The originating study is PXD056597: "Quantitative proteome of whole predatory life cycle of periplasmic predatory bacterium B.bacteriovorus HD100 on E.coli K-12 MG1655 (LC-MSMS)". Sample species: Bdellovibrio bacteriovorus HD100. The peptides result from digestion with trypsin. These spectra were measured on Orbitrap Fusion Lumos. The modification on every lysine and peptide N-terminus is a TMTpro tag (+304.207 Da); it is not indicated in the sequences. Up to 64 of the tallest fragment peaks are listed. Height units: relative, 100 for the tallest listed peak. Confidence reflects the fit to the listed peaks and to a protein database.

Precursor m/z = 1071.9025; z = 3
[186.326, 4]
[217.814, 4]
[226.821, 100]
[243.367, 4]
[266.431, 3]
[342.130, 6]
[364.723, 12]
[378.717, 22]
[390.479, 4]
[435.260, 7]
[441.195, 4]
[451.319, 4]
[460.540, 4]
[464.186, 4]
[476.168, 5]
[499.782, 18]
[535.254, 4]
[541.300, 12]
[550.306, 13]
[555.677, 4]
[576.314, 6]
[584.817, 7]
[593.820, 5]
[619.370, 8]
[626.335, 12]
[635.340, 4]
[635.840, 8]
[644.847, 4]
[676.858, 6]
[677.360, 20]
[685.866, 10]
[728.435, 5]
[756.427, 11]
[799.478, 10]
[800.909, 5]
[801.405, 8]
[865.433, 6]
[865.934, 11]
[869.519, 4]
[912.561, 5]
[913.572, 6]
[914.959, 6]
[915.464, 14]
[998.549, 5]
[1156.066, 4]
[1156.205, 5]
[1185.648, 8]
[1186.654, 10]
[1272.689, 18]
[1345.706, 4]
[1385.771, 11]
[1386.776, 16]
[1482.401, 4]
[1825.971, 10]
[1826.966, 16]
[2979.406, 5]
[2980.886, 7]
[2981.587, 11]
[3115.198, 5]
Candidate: INSHIETSTTPDEVLSGSEILQAQLAR (confidence 99%)
Theoretical neutral mass: 3212.6849 Da | Explained intensity: 52% | Cleavages seen: 14 of 26 | Measured neutral mass: 3212.686 Da
Peak assignments: y7 799.478; y8 +I 912.561; y11 +GSE 1185.648; y12 +S 1272.689; y13 +L 1385.771; y17 1825.971; b3 +INS 619.370; b4 +H 756.427; b4²⁺ 378.717; b5 +I 869.519; b5²⁺ 435.260; b6 +E 998.549; b6²⁺ 499.782; b7²⁺ +T 550.306; b8 +S 1186.654; b8²⁺ 593.820; b12²⁺ 800.909; b13²⁺ +E 865.433; b14²⁺ +V 914.959; y5-NH3 541.300; b8-H2O²⁺ 584.817; b9-H2O²⁺ 635.340; b9-NH3²⁺ 635.840; b10-H2O²⁺ 685.866; a4 728.435; int PDE 342.130; int PDEV 441.195; b12²⁺+i 801.405; b13²⁺+i 865.934; y13+i 1386.776; y17+i 1826.966